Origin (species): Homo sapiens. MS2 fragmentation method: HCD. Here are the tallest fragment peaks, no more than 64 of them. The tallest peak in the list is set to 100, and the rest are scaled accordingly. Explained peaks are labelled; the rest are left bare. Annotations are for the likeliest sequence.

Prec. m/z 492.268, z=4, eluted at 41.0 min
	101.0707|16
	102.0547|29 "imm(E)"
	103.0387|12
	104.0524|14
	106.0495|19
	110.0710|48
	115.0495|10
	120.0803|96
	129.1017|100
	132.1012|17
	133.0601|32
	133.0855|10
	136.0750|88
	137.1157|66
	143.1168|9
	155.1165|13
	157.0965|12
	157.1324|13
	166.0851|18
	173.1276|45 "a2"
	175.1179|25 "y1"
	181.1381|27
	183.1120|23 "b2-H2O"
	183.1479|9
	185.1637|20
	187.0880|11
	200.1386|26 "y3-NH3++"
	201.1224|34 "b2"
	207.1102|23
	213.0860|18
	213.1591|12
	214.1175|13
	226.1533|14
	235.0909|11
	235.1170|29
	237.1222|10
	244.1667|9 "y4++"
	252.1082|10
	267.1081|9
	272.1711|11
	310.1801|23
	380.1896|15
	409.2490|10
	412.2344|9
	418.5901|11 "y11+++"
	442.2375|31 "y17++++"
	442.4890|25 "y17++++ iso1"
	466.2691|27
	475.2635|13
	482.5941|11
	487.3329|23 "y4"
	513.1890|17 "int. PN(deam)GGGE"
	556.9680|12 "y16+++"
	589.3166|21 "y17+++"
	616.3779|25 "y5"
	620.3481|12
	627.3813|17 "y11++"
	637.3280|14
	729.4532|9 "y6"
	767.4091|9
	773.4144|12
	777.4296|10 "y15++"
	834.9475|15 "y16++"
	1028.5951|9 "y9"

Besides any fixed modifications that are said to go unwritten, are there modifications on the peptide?
Yes (deamidation on N4).

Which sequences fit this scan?
LSPN(deam)GGGEPKGELLEAIKR 99%